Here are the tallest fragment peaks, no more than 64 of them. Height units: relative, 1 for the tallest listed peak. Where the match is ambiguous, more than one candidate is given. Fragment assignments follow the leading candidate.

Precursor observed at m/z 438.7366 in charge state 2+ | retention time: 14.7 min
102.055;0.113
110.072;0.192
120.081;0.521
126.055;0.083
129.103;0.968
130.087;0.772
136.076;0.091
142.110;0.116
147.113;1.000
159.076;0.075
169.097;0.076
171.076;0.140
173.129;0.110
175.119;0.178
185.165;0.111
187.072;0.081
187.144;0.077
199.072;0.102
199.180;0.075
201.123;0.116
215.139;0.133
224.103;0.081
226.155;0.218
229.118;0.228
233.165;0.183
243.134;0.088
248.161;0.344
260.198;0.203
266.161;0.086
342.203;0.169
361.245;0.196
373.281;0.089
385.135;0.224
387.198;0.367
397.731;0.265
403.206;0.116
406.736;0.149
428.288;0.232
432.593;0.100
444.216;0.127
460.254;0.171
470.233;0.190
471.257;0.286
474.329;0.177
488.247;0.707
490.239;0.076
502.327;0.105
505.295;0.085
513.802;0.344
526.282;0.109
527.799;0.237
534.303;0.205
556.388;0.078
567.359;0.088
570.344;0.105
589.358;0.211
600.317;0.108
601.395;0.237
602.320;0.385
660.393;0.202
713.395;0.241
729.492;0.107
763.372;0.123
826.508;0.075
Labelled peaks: 102.055 = a1 | 129.103 = y1-H2O | 130.087 = y1-NH3 | 147.113 = y1 | 199.072 = b2-H2O | 248.161 = y2 | 342.203 = internal-DLL | 361.245 = y3 | 385.135 = b4-H2O | 474.329 = y4 | 589.358 = y5 | 660.393 = y6
Ranking: {"ESADLLTK": 0.99}
Bond coverage: 6 of 7
Protein: Rhodanese domain-containing protein (VC_2654, Q9KNS7)
Neutral mass: 875.459 Da
Order not fixed by the main ion series: E1-S2

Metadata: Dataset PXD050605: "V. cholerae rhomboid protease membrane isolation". Biological source: Vibrio cholerae O1 biovar El Tor str. N16961. Sample conditions: strain: N16961; material: membrane fraction; fraction: gel band 10. Peptides were generated by digestion with trypsin. Measured on Orbitrap Fusion Lumos.